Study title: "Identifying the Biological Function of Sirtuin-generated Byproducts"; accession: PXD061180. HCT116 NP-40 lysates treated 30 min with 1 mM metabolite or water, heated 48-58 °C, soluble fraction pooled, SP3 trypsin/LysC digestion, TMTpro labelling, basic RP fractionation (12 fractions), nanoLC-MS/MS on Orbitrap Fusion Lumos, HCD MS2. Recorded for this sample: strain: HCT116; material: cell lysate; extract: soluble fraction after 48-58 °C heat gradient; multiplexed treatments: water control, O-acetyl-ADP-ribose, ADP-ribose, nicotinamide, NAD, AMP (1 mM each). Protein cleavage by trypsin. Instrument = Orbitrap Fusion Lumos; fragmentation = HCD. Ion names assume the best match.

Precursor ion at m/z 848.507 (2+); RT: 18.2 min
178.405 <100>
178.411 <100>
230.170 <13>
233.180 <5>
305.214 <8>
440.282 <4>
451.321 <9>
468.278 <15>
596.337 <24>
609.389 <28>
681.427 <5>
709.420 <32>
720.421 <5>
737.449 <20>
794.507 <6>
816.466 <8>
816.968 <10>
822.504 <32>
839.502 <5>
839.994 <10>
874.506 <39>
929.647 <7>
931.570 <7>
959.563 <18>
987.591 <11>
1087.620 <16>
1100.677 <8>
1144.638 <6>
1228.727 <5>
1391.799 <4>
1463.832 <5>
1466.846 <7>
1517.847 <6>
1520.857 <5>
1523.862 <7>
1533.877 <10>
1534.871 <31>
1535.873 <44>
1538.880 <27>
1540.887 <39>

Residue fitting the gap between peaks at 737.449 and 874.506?
The interval measures 137.057 and matches histidine (H), residue mass 137.059.

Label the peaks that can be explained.
y1 451.32
y3 609.39
y4 737.45
y5 874.51
y6 987.59
y7 1100.68
y8 1228.73
b1 468.28
b2 596.34
b3 709.42
b4 822.50
b5 959.56
b6 1087.62
b7 1144.64
y4-NH3 720.42
a1 440.28
a3 681.43
a4 794.51
a5 931.57
precursor-H2O 2+ 839.50
precursor-NH3 2+ 839.99
intact tag 305.21

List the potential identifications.
(+304.21)-YQLIHQGTK(+304.21) - 99%

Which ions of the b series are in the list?
b1, b2, b3, b4, b5, b6 and b7.